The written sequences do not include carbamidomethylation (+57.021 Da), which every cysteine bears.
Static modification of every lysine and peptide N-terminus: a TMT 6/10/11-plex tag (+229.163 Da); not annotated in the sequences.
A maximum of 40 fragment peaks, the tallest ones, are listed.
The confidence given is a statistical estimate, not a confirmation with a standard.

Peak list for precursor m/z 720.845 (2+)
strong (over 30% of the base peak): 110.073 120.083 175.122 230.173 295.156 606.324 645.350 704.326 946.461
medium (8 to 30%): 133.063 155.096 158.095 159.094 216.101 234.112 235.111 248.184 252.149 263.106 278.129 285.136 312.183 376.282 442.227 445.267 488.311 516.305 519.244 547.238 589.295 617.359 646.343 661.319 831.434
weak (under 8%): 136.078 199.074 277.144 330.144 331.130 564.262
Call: TNAEWDFNTN (firm)
Modified residues: only the fixed ones
Calculated mass: 1439.6520 Da
Intensity explained: 38%
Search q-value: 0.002
Precursor neutral mass: 1439.675 Da
Specificity: one end was not made by the enzyme
Order not fixed by the main ion series: T1-N2, F7-N8
Fragment annotation: b(6) 946.461, F immonium 120.083, b(4) 645.350, tag ion 230.173, y(1) 133.063, W immonium 159.094, b(4) 13C 646.343, b(3) 516.305, y(2)-H2O 216.101, a(4) 617.359, y(2) 234.112, b(2) 445.267, b(5) 831.434, a(3) 488.311, y(3)-H2O 330.144, y(3)-NH3 331.130

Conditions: This sample is of Arabidopsis thaliana origin. Conditions of this sample: material: whole seedlings. Protein digestion was performed with trypsin. The peptide ions were fragmented by HCD; the mass spectrometer was Q Exactive.